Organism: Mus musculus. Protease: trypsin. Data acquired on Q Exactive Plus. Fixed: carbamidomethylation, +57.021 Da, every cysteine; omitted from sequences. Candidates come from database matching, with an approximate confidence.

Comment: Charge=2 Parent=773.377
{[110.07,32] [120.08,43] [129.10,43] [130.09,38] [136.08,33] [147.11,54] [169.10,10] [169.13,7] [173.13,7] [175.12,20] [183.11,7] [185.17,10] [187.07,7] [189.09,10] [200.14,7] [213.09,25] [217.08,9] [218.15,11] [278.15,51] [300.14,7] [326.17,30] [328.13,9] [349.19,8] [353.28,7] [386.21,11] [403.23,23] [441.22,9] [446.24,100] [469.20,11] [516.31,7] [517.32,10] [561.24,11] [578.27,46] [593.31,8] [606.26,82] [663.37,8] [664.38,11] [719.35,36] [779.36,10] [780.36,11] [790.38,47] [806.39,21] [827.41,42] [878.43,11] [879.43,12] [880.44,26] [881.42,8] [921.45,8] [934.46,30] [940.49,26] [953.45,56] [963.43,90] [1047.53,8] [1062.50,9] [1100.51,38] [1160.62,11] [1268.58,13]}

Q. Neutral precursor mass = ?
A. Using (m/z − 1.00728) × 2, the mass is 1544.739 Da.

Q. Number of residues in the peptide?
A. A total of 14 residues.

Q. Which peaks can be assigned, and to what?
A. 147.11 [y1 +K], 278.15 [y2 +M], 349.19 [y3 +A], 446.24 [y4 +P], 593.31 [y5 +F], 827.41 [y7 +AY], 940.49 [y8 +I], 469.20 [b5], 606.26 [b6 +H], 719.35 [b7 +I], 790.38 [b8 +A], 953.45 [b9 +Y], 1100.51 [b10 +F], 129.10 [y1-H2O], 130.09 [y1-NH3], 183.11 [a2], 578.27 [a6], 169.10 [internal PA], 300.14 [internal PAM], 110.07 [imm(H)], 120.08 [imm(F)], 136.08 [imm(Y)]

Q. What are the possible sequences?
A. [Gln->pyro-Glu]-QVSNGHIAYFPAMK (confidence 0.99)

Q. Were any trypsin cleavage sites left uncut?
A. The peptide contains none.